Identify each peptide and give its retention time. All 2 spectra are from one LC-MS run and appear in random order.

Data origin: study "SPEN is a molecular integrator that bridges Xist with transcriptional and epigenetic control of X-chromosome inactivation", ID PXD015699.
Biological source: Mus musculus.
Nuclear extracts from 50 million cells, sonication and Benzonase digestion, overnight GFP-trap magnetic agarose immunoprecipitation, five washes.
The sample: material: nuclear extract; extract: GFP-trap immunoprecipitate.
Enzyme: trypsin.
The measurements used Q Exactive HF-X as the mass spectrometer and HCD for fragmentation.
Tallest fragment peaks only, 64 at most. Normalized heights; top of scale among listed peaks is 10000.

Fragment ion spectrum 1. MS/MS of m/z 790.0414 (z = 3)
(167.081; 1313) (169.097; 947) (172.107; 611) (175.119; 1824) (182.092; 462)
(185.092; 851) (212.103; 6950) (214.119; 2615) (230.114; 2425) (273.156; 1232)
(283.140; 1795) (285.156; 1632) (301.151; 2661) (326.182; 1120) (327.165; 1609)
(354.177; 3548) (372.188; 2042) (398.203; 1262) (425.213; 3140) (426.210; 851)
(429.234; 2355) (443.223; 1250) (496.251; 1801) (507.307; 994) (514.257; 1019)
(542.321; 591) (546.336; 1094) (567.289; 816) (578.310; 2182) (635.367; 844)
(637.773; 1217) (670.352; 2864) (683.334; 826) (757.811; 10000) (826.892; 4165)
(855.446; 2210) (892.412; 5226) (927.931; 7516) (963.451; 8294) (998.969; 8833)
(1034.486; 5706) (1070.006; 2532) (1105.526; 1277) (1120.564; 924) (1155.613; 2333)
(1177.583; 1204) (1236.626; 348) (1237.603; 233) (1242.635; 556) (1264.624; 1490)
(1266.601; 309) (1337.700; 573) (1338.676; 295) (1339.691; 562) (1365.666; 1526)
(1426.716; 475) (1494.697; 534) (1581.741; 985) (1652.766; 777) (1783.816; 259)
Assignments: 507.31 is y4+ | 635.37 is y5+ +Q | 855.45 is y7+ +GY | 1120.56 is y9+ +HQ | 1177.58 is y10+ +G | 1264.62 is y11+ +S | 1365.67 is y12+ +T | 683.33 is y12++ | 1494.70 is y13+ +E | 1581.74 is y14+ +S | 1652.77 is y15+ +A | 826.89 is y15++ | 1783.82 is y16+ +M | 892.41 is y16++ | 927.93 is y17++ +A | 963.45 is y18++ +A | 998.97 is y19++ +A | 1034.49 is y20++ +A | 1070.01 is y21++ +A | 1105.53 is y22++ +A | 230.11 is b3+ +GTA | 301.15 is b4+ +A | 372.19 is b5+ +A | 443.22 is b6+ +A | 514.26 is b7+ +A | 212.10 is b3-H2O+ | 283.14 is b4-H2O+ | 354.18 is b5-H2O+ | 425.21 is b6-H2O+ | 496.25 is b7-H2O+ | 567.29 is b8-H2O+ | 273.16 is a4+ | 214.12 is AAA internal | 285.16 is AAAA internal
Assignment: GTAAAAAAMASETSGHQGYQGFRK
Chance of being right: 99%
Eluted at 38.9 min

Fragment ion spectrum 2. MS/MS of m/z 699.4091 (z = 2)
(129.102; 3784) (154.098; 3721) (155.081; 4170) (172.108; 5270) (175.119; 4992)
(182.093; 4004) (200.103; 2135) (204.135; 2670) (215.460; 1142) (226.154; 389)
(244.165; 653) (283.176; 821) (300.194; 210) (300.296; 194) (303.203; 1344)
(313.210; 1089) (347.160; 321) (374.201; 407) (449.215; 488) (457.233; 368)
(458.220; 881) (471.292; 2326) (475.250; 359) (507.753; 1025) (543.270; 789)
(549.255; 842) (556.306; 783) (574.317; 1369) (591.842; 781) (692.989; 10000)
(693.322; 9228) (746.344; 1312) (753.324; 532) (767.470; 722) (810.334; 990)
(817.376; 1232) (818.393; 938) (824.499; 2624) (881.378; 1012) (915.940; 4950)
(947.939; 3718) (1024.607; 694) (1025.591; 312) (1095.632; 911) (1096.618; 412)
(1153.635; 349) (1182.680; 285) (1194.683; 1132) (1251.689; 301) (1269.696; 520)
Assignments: 204.14 is y2+ +GK | 303.20 is y3+ +V | 471.29 is y5+ +PA | 767.47 is y8+ +PKA | 824.50 is y9+ +G | 1024.61 is y11+ +TV | 1182.68 is y13+ +SA | 591.84 is y13++ | 1269.70 is y14+ +S | 374.20 is b4+ | 475.25 is b5+ +T | 574.32 is b6+ +V | 1095.63 is b12+ | 1194.68 is b13+ +V | 1251.69 is b14+ +G | 129.10 is y1-H2O+ | 457.23 is b5-H2O+ | 458.22 is b5-NH3+ | 556.31 is b6-H2O+ | 283.18 is GPK internal
Assignment: KSSATVGPKAPAVGK
Chance of being right: 99%
Eluted at 22.0 min